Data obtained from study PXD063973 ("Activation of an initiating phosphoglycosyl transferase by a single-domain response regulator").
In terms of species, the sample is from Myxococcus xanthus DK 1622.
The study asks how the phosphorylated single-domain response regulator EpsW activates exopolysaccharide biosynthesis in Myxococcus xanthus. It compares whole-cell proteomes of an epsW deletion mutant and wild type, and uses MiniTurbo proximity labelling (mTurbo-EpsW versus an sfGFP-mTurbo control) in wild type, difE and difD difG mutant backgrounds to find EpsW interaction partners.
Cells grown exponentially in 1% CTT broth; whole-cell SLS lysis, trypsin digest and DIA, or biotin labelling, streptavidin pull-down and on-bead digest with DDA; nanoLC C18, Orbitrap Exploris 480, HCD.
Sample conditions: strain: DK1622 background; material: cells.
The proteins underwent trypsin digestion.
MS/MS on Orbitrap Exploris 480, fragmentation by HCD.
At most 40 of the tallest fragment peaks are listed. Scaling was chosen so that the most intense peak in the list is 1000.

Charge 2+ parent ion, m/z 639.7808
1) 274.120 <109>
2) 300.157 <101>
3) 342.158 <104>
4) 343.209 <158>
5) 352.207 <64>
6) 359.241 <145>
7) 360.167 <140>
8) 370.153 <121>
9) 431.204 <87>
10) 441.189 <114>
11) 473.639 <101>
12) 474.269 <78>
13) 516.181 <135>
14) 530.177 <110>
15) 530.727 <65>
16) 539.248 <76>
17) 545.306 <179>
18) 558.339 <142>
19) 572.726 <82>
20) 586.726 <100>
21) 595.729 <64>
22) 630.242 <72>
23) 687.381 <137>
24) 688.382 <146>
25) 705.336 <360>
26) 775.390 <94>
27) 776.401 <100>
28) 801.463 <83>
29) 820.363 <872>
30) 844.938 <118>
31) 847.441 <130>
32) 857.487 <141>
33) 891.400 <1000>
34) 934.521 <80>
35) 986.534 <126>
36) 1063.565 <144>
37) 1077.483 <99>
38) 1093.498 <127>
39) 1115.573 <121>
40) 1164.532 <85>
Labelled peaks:
* 359.241 = y3
* 474.269 = y4
* 545.306 = y5
* 705.336 = y6
* 820.363 = y7
* 891.400 = y8
* 1077.483 = y9
* 539.248 = y9 2+
* 530.727 = y9-NH3 2+
* 370.153 = b4-H2O
* 441.189 = b5-H2O
* 274.120 = int. SW
* 300.157 = int. DAL
Peptide: GGSWADC(cam)ADALR [99%]
Modifications: carbamidomethylation on C7
Chemical formula: C52H79N17O19S
Share of listed intensity explained: 53%
Bond coverage: 7 of 11
Species: Myxococcus xanthus
Further peaks fit a co-eluting peptide: KVGFAANIEEGLESKPAR, 3+, precursor 639.35. Ions: y3 343.209, y5 558.339, y6 687.381, b7 688.382, b8 801.463, y8 857.487, y9 986.534, y10 1115.573